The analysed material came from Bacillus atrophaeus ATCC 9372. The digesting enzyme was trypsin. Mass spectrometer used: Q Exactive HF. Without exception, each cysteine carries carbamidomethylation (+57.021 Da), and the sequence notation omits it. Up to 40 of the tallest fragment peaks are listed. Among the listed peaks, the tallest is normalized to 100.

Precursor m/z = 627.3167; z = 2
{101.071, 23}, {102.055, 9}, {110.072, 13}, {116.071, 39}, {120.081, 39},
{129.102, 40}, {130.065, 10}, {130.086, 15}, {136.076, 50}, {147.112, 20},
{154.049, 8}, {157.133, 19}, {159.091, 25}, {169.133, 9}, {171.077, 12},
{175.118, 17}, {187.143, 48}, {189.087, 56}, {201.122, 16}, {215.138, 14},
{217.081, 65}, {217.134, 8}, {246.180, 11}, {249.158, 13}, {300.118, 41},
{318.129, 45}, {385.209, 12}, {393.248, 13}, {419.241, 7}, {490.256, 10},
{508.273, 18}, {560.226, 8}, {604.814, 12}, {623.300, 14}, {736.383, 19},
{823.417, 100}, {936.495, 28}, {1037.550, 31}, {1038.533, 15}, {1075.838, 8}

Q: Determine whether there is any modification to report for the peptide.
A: No, nothing to report.

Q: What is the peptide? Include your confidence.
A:
* SETISLDDFVK (confidence 99%)

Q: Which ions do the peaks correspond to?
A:
* 102.06 = E immonium
* 120.08 = F immonium
* 129.10 = y1-H2O
* 130.09 = y1-NH3
* 147.11 = y1
* 187.14 = int. TI-CO
* 189.09 = a2
* 201.12 = int. IS
* 215.14 = int. TI
* 217.08 = b2
* 246.18 = y2
* 300.12 = b3-H2O
* 318.13 = b3
* 393.25 = y3
* 508.27 = y4
* 623.30 = y5
* 736.38 = y6
* 823.42 = y7
* 936.50 = y8
* 1037.55 = y9